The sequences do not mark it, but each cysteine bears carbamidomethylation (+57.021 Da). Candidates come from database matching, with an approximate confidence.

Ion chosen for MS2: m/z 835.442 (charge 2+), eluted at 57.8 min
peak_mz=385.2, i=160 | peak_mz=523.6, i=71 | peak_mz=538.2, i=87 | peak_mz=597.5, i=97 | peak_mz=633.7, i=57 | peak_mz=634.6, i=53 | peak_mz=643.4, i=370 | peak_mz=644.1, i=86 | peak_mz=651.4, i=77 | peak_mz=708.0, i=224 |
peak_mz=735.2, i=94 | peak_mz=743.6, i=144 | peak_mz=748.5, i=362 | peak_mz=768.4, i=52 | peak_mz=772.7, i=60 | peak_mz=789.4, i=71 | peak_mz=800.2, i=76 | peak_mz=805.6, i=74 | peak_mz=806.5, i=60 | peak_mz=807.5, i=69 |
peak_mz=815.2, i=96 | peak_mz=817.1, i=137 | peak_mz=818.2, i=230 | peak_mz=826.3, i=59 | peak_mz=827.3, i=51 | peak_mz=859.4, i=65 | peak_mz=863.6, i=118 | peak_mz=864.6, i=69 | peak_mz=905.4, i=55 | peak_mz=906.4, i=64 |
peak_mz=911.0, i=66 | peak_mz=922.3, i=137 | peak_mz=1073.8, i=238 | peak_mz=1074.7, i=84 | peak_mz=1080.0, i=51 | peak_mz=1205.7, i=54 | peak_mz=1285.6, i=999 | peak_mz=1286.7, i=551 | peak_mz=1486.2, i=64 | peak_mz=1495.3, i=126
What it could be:
1. ALAQ[+0.9840]PDPLDPLSYLR (prob. 99%)
PTMs: deamidation on Q4; Formula: C76H120N18O24; Calculated monoisotopic mass: 1668.8723 Da; Matched intensity: 70%; Bond coverage: 9 of 14; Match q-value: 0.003; Taxon: Trypanosoma brucei; Neutral mass: 1668.869 Da
Peak annotations: 385.2 b4+ | 538.2 y4+ | 597.5 b6+ | 643.4 y11++ | 651.4 y5+ | 708.0 y12++ | 743.6 y13++ | 748.5 y6+ | 789.4 b8-H2O+ | 800.2 y14++ | 807.5 b8+ | 863.6 y7+ | 864.6 y7+ isotope | 905.4 b9-NH3+ | 922.3 b9+ | 1073.8 y9+ | 1074.7 y9+ isotope | 1285.6 y11+ | 1286.7 y11+ isotope

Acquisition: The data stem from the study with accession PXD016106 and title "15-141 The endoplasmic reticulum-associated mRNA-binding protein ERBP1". The sample was taken from Trypanosoma brucei. Sample details: material: bloodstream-form cells, affinity-purified protein complexes; extract: tandem affinity purification eluate. enzyme=trypsin. Fragmentation: CID; instrument: LTQ Orbitrap. Fragment m/z values are accurate only to about 0.5.